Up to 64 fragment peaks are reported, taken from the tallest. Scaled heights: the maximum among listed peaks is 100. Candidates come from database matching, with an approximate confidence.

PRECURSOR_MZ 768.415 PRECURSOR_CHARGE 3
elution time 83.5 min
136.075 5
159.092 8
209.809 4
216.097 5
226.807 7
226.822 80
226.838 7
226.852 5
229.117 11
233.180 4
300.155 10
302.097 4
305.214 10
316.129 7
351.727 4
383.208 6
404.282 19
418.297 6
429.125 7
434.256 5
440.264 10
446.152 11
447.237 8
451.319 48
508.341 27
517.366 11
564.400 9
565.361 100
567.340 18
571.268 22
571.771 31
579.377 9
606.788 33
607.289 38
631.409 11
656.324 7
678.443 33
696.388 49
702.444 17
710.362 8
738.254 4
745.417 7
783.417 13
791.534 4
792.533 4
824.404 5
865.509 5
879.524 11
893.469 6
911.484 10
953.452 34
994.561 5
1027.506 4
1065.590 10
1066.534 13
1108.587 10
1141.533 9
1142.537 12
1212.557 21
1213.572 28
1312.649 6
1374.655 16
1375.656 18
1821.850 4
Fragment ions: 136.075 (Imm-Y), 300.155 (internal-AVE), 302.097 (internal-DDA), 305.214 (cleaved tag), 404.282 (b1), 446.152 (internal-SQDD), 451.319 (y1), 508.341 (y2), 565.361 (y3), 567.340 (b2), 678.443 (y4), 696.388 (b3), 783.417 (b4), 791.534 (y5), 792.533 (y5+i), 893.469 (b5-18), 911.484 (b5), 1141.533 (b7), 1142.537 (b7+i), 1212.557 (b8)
Proposed sequence: [+304.2071]-VYESQDDAVEAILGGK[+304.2071] with an M+1 precursor
Estimated confidence: 80%
Runners-up: -
Neutral mass: 2302.223 Da (M+1 peak)

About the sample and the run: The peptides come from proteins digested with trypsin. Instrument of acquisition: Orbitrap Fusion Lumos.